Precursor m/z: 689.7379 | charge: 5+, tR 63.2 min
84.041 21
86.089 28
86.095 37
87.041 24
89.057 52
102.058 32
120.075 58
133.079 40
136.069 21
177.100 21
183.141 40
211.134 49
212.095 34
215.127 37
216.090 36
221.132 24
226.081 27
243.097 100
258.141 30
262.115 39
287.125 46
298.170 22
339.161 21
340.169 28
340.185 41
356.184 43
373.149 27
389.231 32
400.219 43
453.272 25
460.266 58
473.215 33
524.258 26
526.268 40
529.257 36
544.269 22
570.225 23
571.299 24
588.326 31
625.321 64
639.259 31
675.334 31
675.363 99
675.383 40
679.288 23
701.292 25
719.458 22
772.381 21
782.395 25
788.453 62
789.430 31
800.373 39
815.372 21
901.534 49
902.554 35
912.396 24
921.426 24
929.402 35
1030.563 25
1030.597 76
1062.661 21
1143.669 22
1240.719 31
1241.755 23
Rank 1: NQLTSVGDEGGFAPNFNNNVEPLEIISQAIEK, probable
PTMs: none | Elemental formula: C150H234N40O53 | Precursor error: -9.1 ppm | Matched intensity: 34% | Backbone bonds with an ion: 8 of 31 | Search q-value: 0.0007 | Protein match: Enolase (eno, Q9ZMS6) | Protein positions: 197-228 | Organism: Helicobacter pylori | Stretches of unproven order: N1-S5, V6-E21, Q28-K32
Ion assignments:
y5 588.33
y6 675.36
y7 788.45
y8 901.53
y9 1030.56
y10 1143.67
y11 1240.72
b5 544.27
y2-18 258.14
y5-17 571.30
b2-17 226.08
b3-17 339.16
b5-18 526.27
b6-18 625.32
int(GGF) 262.12
int(EPL) 340.19
int(ISQA) 400.22
int(PLEI) 453.27
int(PNFN) 473.22
immonium L/I 86.10

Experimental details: Proteins were proteolysed with trypsin.